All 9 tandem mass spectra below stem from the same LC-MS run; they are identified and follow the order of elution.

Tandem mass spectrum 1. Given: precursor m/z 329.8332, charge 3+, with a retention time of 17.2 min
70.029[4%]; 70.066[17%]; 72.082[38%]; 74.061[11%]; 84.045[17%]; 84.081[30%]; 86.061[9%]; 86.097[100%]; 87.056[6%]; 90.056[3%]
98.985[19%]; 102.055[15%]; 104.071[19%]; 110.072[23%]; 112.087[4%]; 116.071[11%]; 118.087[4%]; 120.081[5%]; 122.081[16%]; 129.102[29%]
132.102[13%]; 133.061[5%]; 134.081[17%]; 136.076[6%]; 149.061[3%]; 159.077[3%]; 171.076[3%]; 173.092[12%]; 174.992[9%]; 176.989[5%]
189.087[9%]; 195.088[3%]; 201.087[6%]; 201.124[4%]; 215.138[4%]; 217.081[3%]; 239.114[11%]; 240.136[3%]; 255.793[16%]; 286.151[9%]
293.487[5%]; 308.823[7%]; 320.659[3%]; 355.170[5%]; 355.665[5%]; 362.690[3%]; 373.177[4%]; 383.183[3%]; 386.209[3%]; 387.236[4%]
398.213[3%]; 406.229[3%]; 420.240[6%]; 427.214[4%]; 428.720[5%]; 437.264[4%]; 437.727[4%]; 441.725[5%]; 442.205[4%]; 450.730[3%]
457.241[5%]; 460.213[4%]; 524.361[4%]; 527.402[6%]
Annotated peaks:
y1 +L	132.102
y4 +THS	457.241
b2 +RE	286.151
b4 +SS	460.213
y2-H2O	201.124
b3-H2O	355.170
b4-H2O	442.205
Imm-T	74.061
Imm-E-H2O	84.045
Imm-L/I	86.097
Imm-E	102.055
Imm-H	110.072
Imm-R-NH3	112.087
Rank 1: RESSATHSL
How sure: 0.99
Share of listed intensity explained: 34% | Protein: Little elongation complex subunit 1 (ICE1, Q9Y2F5) | Position in protein: 450-458

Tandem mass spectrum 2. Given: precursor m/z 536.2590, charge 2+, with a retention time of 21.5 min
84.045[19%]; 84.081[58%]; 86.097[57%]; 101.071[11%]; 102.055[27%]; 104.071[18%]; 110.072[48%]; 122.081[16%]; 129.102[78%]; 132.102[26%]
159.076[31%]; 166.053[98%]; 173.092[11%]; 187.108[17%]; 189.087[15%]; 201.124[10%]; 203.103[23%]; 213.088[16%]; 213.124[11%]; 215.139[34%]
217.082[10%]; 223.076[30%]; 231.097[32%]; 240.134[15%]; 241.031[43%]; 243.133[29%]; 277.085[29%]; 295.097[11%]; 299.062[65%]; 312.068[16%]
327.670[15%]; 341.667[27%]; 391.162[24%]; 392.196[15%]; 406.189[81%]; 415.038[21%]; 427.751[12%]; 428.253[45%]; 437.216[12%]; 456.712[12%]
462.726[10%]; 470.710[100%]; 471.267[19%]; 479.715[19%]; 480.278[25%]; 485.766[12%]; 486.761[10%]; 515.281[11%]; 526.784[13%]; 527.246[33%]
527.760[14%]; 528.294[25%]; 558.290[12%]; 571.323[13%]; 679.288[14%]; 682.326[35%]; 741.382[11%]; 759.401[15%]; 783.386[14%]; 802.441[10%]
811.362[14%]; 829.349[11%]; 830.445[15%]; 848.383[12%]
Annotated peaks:
y1 +L	132.102
y4 +HEE	527.246
b2 +TE	231.097
b6	682.326
b6^2	341.667
b7 +E	811.362
b7^2	406.189
b8^2 +E	470.710
y2-H2O	243.133
b2-H2O	213.088
a2	203.103
Imm-E-H2O	84.045
Imm-L/I	86.097
Imm-E	102.055
Imm-H	110.072
Rank 1: TERGTHEEL
How sure: 0.99
Share of listed intensity explained: 35% | Protein: ATP-binding cassette sub-family C member 5 (ABCC5, O15440) | Position in protein: 762-770

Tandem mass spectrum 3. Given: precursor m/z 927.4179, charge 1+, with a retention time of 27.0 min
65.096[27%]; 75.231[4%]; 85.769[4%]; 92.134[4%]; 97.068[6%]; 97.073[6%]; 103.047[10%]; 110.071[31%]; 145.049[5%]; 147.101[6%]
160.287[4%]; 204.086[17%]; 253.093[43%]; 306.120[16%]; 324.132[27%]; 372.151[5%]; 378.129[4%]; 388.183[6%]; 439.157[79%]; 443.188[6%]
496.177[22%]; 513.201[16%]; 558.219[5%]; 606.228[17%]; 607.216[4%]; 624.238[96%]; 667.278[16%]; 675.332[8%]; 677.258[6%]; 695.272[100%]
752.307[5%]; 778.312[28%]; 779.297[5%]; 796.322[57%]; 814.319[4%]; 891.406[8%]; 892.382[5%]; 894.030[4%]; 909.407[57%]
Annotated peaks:
y7	675.332
b2 +HD	253.093
b3 +A	324.132
b4 +D	439.157
b5 +G	496.177
b6 +Q	624.238
b7 +A	695.272
b8 +T	796.322
b6-H2O	606.228
b6-NH3	607.216
b7-H2O	677.258
b8-H2O	778.312
b8-NH3	779.297
a7	667.278
prec-H2O	909.407
ADGQ internal	372.151
Imm-H	110.071
Rank 1: HDADGQATL
How sure: 0.99
Share of listed intensity explained: 78% | Protein: 26S proteasome non-ATPase regulatory subunit 3 (PSMD3, O43242) | Position in protein: 242-250

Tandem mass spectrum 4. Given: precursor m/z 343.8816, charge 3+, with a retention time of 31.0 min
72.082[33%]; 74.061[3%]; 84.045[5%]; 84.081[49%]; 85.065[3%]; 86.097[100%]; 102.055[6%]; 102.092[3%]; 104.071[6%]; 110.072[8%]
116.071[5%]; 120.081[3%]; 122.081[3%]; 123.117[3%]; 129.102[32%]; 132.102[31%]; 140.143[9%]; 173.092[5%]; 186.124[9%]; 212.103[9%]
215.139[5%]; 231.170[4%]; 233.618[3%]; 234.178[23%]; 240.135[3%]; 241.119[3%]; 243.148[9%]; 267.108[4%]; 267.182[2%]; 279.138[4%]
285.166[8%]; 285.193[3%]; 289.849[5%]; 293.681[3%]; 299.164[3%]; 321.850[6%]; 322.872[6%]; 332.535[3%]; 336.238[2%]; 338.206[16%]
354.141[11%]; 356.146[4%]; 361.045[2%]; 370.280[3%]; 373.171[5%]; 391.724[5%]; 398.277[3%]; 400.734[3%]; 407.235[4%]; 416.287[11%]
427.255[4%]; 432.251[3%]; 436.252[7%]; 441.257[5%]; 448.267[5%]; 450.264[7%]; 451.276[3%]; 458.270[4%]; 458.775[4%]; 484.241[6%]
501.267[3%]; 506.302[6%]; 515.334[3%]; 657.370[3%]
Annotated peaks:
y1 +L	132.102
y2 +V	231.170
y4 +GK	416.287
y8^2	451.276
b3 +KED	373.171
b4 +K	501.267
y4-H2O	398.277
b2-H2O	240.135
b2-NH3	241.119
b3-NH3	356.146
b4-NH3	484.241
b5-NH3^2	299.164
b7-NH3^2	391.724
b8-NH3^2	441.257
prec-NH3^3	338.206
GK internal	186.124
GKV internal	285.193
Imm-V	72.082
Imm-E-H2O	84.045
Imm-K-NH3	84.081
Imm-L/I	86.097
Imm-E	102.055
Rank 1: KEDKIGKVL
How sure: 0.90
Share of listed intensity explained: 56%

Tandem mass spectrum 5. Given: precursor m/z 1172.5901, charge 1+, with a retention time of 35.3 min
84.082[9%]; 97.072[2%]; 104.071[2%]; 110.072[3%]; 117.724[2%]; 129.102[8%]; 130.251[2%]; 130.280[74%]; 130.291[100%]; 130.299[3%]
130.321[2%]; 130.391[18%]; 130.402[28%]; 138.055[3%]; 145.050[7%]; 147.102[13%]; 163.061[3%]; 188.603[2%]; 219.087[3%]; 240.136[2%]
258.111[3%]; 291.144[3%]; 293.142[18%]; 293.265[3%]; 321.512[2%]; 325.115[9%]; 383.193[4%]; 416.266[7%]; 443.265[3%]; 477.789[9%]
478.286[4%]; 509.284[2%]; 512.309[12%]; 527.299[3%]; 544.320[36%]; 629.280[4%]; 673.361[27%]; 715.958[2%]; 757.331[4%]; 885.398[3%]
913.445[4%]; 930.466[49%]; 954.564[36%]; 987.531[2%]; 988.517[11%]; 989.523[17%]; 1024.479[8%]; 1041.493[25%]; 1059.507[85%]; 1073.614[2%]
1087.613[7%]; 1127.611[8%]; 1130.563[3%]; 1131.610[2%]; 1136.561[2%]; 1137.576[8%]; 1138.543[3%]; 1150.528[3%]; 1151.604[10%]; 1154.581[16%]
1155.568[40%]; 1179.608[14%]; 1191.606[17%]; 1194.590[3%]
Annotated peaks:
y3 +QRL	416.266
y4 +Q	544.320
y5 +E	673.361
y7 +QE	930.466
y8 +E	1059.507
b5	629.280
b6 +Q	757.331
b7 +Q	885.398
b8 +R	1041.493
y4-NH3	527.299
y7-NH3	913.445
b8-NH3	1024.479
prec-H2O	1154.581
prec-NH3	1155.568
Rank 1: LEQEEQQRL
How sure: 0.99
Share of listed intensity explained: 38% | Protein: Mitochondrial import inner membrane translocase subunit TIM50 (TIMM50, Q3ZCQ8) | Position in protein: 318-326

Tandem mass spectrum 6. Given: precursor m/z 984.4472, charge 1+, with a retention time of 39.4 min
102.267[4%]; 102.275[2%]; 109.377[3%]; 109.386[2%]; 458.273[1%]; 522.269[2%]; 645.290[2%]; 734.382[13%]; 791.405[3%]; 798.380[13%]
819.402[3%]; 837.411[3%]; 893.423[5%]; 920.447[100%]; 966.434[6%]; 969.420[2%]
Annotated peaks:
y4	522.269
y6 +FE	798.380
b7	819.402
y4-CH4SO	458.273
y6-CH4SO	734.382
b6-H2O	645.290
a7	791.405
prec-CH4SO	920.447
prec-H2O	966.434
Rank 1: ADFETVRM(+15.99)
How sure: 0.90
Share of listed intensity explained: 87% | Protein: Actin-related protein 2 (ACTR2, P61160) | Position in protein: 208-215

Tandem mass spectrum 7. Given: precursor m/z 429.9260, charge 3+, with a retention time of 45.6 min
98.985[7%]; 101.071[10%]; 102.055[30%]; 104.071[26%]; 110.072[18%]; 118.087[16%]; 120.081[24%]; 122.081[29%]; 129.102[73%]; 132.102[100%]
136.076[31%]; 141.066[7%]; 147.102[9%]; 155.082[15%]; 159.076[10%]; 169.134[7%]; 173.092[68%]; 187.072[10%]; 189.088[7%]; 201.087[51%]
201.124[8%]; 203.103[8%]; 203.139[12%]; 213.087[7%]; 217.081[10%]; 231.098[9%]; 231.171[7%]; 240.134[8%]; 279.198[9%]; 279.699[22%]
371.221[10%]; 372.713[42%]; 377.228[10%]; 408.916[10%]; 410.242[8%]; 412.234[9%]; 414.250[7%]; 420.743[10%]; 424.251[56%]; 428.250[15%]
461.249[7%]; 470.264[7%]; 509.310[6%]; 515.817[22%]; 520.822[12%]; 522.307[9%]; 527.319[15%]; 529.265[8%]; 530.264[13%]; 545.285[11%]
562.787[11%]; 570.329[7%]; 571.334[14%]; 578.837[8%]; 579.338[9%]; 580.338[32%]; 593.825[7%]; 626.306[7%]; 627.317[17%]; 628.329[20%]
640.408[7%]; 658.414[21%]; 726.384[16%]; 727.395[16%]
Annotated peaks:
y1 +L	132.102
y2 +A	203.139
y9^2	515.817
y10^2 +E	580.338
b10^2	578.837
y10-H2O^2	571.334
b2-H2O	240.134
b10-NH3^2	570.329
prec-NH3^3	424.251
Imm-E	102.055
b10^2 13C	579.338
Rank 1: KETESLRKIAL
How sure: 0.90
Share of listed intensity explained: 26% | Protein: Sodium channel and clathrin linker 1 (SCLT1, Q96NL6) | Position in protein: 525-535

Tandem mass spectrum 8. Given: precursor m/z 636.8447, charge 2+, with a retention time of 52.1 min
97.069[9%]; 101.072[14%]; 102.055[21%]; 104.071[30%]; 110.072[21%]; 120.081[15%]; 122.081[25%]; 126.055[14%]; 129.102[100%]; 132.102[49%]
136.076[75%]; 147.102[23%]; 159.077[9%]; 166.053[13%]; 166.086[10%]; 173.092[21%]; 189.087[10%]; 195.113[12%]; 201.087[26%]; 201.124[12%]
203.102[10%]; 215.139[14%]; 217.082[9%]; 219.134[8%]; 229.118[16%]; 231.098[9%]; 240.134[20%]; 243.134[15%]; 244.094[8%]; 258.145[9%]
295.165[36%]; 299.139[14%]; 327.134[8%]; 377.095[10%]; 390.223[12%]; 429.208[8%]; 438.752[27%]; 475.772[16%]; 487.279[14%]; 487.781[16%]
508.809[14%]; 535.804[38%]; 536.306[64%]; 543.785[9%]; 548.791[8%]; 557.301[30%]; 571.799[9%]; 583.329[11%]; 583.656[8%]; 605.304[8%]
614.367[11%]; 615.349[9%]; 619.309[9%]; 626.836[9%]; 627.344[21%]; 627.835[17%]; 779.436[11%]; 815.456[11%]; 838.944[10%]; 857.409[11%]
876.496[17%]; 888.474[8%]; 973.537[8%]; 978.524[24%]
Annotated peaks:
y1 +I	132.102
y2 +Y	295.165
b2 +KE	258.145
b5 +TQK	615.349
b7 +SI	815.456
b8 +Y	978.524
b2-H2O	240.134
prec-H2O^2	627.835
Imm-Q	101.072
Imm-E	102.055
Imm-Y	136.076
Rank 1: KETQKSIYYI
How sure: 0.99
Share of listed intensity explained: 25% | Protein: Heat shock protein HSP 90-beta (HSP90AB1, P08238) | Position in protein: 477-486

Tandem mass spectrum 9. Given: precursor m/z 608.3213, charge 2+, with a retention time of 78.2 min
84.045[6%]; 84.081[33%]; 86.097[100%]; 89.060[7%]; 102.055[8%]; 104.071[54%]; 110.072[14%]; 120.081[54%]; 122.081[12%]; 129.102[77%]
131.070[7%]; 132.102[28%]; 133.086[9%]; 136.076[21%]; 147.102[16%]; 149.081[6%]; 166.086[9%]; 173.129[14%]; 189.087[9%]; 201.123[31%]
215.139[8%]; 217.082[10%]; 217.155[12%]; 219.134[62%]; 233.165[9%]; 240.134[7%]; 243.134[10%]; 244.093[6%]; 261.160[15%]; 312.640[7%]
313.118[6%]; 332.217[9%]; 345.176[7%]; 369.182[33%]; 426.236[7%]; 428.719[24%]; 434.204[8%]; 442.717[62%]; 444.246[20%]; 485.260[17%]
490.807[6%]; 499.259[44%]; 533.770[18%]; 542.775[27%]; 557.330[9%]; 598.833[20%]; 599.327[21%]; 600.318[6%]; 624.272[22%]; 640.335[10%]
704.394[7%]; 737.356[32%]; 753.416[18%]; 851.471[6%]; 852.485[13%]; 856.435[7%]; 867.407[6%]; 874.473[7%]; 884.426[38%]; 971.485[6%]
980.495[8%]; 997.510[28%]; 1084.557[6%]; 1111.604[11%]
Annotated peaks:
y1 +L	132.102
y2 +S	219.134
y3 +L	332.217
b5	624.272
b5^2	312.640
b6 +L	737.356
b6^2	369.182
b7 +F	884.426
b7^2	442.717
b8 +L	997.510
b8^2	499.259
b9^2 +S	542.775
y2-H2O	201.123
b2-H2O	240.134
b7-NH3	867.407
b7-NH3^2	434.204
b9-H2O^2	533.770
a7	856.435
LF-CO internal	233.165
EN internal	244.093
LF internal	261.160
Imm-E-H2O	84.045
Imm-K-NH3	84.081
Imm-L/I	86.097
Imm-E	102.055
Imm-H	110.072
Imm-F	120.081
Rank 1: KENDHLFLSL
How sure: 0.99
Share of listed intensity explained: 58% | Protein: Calcium-binding and coiled-coil domain-containing protein 2 (CALCOCO2, Q13137) | Position in protein: 263-272

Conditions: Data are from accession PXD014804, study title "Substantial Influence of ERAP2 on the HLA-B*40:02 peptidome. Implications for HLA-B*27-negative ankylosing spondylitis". The specimen is from Homo sapiens. HLA class I peptides immunopurified from 1x10^9 cells with W6/32 antibody, eluted with 1% TFA, 5 kDa filtered; Reprosil C18-Aqua capillary column, 180 min 7-40% acetonitrile gradient, Q Exactive Plus data-dependent MS/MS. Recorded for this sample: strain: HMy2.C1R transfected with HLA-B*40:02; material: B lymphoblastoid cells; extract: HLA class I-bound peptides (W6/32 immunoaffinity, acid elution). Note that the peptides were measured with no protease digestion. Spectra were acquired by HCD fragmentation.